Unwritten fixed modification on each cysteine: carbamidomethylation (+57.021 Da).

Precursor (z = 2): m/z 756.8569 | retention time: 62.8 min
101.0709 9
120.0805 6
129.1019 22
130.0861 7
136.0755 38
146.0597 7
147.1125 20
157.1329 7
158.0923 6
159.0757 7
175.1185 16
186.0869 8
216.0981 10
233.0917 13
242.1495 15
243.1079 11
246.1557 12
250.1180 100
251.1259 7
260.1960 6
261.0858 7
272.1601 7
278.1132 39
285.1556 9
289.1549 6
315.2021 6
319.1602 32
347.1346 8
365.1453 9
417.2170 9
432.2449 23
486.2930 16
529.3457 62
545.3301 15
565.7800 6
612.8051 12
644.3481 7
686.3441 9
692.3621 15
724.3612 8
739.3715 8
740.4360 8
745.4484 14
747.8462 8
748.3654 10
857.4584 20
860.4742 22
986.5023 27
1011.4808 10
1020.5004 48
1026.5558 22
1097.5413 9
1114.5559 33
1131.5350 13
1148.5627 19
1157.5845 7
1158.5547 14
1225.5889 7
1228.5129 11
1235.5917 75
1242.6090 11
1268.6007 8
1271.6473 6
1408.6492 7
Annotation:
y1 +K 147.1125
y3 +GD 319.1602
y4 +L 432.2449
y5 +L 545.3301
y7 +SL 745.4484
y8 +D 860.4742
y9 +C 1020.5004
y10 +Q 1148.5627
y11 +S 1235.5917
b2 +NY 278.1132
b3 +S 365.1453
y1-18 129.1019
y1-17 130.0861
y10-17 1131.5350
y10-18^2+ 565.7800
b2-17 261.0858
b3-18 347.1346
a2 250.1180
prec-18^2+ 747.8462
internal-SQ 216.0981
Q immonium 101.0709
Y immonium 136.0755
Best hit: NYSQCDSLLLGDK, 99%
Modified residues: only the fixed ones
Calculated monoisotopic mass: 1511.6926 Da
Precursor error: +4.4 ppm
Intensity explained: 52%
Bonds covered: 9 of 12
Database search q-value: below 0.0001
Precursor neutral mass: 1511.699 Da
Order not shown by the fragments: N1-Y2, S7-L8, G11-D12

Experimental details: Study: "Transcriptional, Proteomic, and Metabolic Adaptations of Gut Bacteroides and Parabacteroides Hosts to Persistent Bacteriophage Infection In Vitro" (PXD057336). Protease used: trypsin. Spectra from Orbitrap Exploris 480, fragmentation method HCD.